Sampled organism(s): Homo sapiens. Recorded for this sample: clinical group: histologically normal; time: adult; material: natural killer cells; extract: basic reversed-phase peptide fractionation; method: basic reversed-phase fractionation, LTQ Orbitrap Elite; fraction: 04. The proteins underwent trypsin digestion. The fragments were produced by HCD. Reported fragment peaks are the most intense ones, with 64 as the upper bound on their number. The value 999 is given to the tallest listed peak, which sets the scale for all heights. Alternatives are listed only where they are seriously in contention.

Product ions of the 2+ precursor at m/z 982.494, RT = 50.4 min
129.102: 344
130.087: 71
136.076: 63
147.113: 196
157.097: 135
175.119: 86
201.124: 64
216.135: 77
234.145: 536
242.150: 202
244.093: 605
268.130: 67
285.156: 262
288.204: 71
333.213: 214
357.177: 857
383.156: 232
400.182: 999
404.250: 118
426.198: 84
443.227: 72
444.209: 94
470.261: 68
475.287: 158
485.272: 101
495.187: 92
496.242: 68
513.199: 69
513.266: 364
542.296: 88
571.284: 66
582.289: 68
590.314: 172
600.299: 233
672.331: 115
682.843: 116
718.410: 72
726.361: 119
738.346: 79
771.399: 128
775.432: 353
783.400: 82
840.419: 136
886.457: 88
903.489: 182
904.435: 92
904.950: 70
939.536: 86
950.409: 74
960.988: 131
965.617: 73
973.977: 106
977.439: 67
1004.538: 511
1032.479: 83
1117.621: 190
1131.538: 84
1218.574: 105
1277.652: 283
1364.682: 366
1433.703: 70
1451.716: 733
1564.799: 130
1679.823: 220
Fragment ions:
mz,ion
129.102,a1+
130.087,y1-NH3+
147.113,y1+
157.097,b1+
201.124,int. LS
216.135,y2-H2O+
234.145,y2+
242.150,int. AAV
244.093,int. QD
268.130,b2-NH3+
285.156,b2+
333.213,y3+
357.177,int. QDL
383.156,b3-NH3+
400.182,b3+
404.250,y4+
444.209,int. QDLS
475.287,y5+
485.272,a4+
496.242,b4-NH3+
513.266,b4+
582.289,b5-H2O+
590.314,y6+
600.299,b5+
682.843,y13++
718.410,y7+
726.361,y14++
775.432,y8+
840.419,y16++
886.457,y9-NH3+
903.489,y9+
973.977,parent-NH3++
1004.538,y10+
1117.621,y11+
1277.652,y12+
1364.682,y13+
1433.703,y14-H2O+
1451.716,y14+
1564.799,y15+
1679.823,y16+
Plausible peptides:
* [Carbamyl]-LQDLSSC[Carbamidomethyl]ITQGKDAAVSK - 99%
Mods: carbamylation on the N-terminus and carbamidomethylation on C7 | Chemical formula: C80H138N24O31S | Theoretical neutral mass: 1962.9681 Da | Intensity explained: 83% | Backbone bonds with an ion: 17 of 17 | Protein: Protein PML (PML, P29590) | Taxon: Homo sapiens | Order not fixed by the main ion series: none